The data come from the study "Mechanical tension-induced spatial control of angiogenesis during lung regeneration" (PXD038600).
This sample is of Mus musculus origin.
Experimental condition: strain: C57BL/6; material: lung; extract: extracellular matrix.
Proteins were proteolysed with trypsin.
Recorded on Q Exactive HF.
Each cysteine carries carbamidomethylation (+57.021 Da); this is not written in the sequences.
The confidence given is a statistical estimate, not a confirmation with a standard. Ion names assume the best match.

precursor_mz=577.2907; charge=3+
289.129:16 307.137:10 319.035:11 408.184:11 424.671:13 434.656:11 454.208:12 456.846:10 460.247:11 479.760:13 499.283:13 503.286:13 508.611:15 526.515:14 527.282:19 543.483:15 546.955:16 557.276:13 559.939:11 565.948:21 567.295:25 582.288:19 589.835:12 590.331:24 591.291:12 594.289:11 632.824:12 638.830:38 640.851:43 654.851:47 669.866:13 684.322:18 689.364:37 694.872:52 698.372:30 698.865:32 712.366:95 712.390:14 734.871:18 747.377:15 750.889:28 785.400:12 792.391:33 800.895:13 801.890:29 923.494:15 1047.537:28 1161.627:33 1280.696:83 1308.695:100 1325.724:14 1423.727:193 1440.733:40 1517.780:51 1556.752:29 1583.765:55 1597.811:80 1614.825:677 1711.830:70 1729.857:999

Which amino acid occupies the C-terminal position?
K = lysine.

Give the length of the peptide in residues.
14 residues.

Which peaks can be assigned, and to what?
m/z 307.137: y2 +CK
m/z 454.208: y3 +F
m/z 567.295: y4 +L
m/z 694.872: y11^2
m/z 1517.780: y12 +E
m/z 1614.825: y13 +P
m/z 684.322: b6
m/z 582.288: b10^2
m/z 638.830: b11^2 +L
m/z 1423.727: b12 +F
m/z 712.366: b12^2
m/z 1583.765: b13 +C
m/z 792.391: b13^2
m/z 289.129: y2-H2O
m/z 750.889: y12-NH3^2
m/z 1597.811: y13-NH3
m/z 460.247: b8-H2O^2
m/z 1729.857: parent

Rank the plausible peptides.
1. DPEVSRPRPELFCK [near certain]

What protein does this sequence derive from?
Laminin subunit alpha-3 (Lama3, Q61789), residues 67 to 80.

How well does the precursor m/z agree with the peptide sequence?
Computed m/z 577.2945, giving -6.6 ppm error.